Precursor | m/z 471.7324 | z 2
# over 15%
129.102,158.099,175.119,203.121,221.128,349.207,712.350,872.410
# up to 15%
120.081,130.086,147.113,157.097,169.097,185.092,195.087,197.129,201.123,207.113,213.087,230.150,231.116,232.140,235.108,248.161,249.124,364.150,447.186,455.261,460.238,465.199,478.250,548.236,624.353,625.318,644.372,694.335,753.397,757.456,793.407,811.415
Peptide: MVSFETTK
Reliability: firm
PTMs: none; Elemental formula: C41H67N9O14S; Calculated mass: 941.4528 Da; Backbone bonds with an ion: 7 of 7; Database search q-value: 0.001
Annotation: a2 203.121, y6 712.350, y1-H2O 129.102, y3 349.207, y7 811.415, immonium F 120.081, y2 248.161, int. SF-CO 207.113, int. SF 235.108, b2 231.116, y1 147.113, y4 478.250, y5 625.318, int. SFE 364.150, y1-NH3 130.086, y6-H2O 694.335, y4-H2O 460.238, y2-H2O 230.150, y7-H2O 793.407, int. SFET 465.199

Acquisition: The analysed material came from Marchantia polymorpha. Enzyme: trypsin. Precursors were fragmented using HCD; instrument: Orbitrap Exploris 480.